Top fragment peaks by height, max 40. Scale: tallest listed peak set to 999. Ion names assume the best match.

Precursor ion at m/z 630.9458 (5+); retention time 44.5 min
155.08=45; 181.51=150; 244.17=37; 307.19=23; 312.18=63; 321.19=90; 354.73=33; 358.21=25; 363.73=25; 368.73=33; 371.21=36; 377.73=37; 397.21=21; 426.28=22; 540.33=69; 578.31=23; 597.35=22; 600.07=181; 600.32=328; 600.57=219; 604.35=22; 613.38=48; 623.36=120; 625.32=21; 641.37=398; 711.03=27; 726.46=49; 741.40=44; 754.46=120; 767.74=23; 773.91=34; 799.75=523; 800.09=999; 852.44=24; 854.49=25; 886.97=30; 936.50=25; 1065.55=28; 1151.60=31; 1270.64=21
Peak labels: 244.17 -> y2+, 358.21 -> y3+, 604.35 -> y5+, 741.40 -> y6+, 371.21 -> y6++, 854.49 -> y7+, 578.31 -> y10++, 1270.64 -> y11+, 886.97 -> y15++, 936.50 -> y16++, 1065.55 -> y18++, 799.75 -> y21+++, 426.28 -> b4+, 540.33 -> b5+, 641.37 -> b6+, 321.19 -> b6++, 754.46 -> b7+, 377.73 -> b7++, 623.36 -> b6-H2O+, 312.18 -> b6-H2O++, 368.73 -> b7-H2O++, 613.38 -> a6+, 726.46 -> a7+, 155.08 -> internal PG, 397.21 -> internal PGIE, 625.32 -> internal PGIEEV, 800.09 -> y21+++ iso1
Peptide call: RLGVNTIPGIEEVNIFKDDSVIHFVNPK, 99%
PTMs: none | Elemental formula: C143H228N38O42 | Calculated monoisotopic mass: 3149.6873 Da | Mass error: +1.7 ppm | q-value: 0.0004 | Protein match: Nascent polypeptide-associated complex subunit beta (CHLRE_03g213537v5, A8JBX6)

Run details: The sample is from Chlamydomonas reinhardtii. Sample details: strain: CC-4422 (dhc1b-3, mt+); genotype: dhc1b-3 temperature-sensitive dynein-2 heavy chain mutant; material: cilia; treatment: 34 °C for 10 hours, in situ DSSO cross-linking; medium: Tris-acetate-phosphate (TAP); extract: DSSO cross-linked peptides, size exclusion chromatography fraction; fraction: SEC A4. Digestion: trypsin. Spectrometer: Orbitrap Eclipse.